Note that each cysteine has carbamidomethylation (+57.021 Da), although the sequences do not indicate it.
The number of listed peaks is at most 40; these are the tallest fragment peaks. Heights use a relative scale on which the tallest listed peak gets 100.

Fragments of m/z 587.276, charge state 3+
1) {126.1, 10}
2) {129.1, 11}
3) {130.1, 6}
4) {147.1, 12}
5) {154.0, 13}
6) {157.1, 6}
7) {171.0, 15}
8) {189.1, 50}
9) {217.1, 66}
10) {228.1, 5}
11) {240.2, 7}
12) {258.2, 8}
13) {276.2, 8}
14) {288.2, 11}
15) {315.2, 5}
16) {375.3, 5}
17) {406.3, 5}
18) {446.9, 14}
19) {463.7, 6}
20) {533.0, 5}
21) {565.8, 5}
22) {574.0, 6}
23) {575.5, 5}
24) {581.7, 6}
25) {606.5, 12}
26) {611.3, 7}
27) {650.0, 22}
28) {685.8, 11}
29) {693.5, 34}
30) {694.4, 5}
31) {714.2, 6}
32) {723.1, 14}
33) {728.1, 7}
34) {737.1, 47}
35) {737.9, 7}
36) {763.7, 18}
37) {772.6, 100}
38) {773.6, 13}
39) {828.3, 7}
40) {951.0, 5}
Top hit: SEASSSFGDDRVFVEK
ID confidence: near certain
Lower-ranked matches: none found
PTMs: none
Formula: C75H114N20O29
Theoretical neutral mass: 1758.8061 Da
Matched intensity: 70%
Cleavages seen: 8 of 15
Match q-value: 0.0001
Order not fixed by the main ion series: S1-E2, G8-D9, D10-V14
Assigned peaks: 147.1 (y1 +K), 276.2 (y2 +E), 446.9 (y7++), 533.0 (y9++ +GD), 606.5 (y10++ +F), 650.0 (y11++ +S), 737.1 (y13++ +SS), 772.6 (y14++ +A), 217.1 (b2 +SE), 288.2 (b3 +A), 129.1 (y1-H2O), 258.2 (y2-H2O), 728.1 (y13-H2O++), 763.7 (y14-H2O++), 189.1 (a2), 693.5 (y12++ or b13++)

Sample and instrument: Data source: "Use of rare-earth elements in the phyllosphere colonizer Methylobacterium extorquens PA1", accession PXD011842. Taxonomy: Methylorubrum extorquens PA1. Enzymatic digestion was performed using trypsin. Spectra from Orbitrap Fusion, fragmentation method HCD. MS2 resolution: low (0.5 m/z tolerance).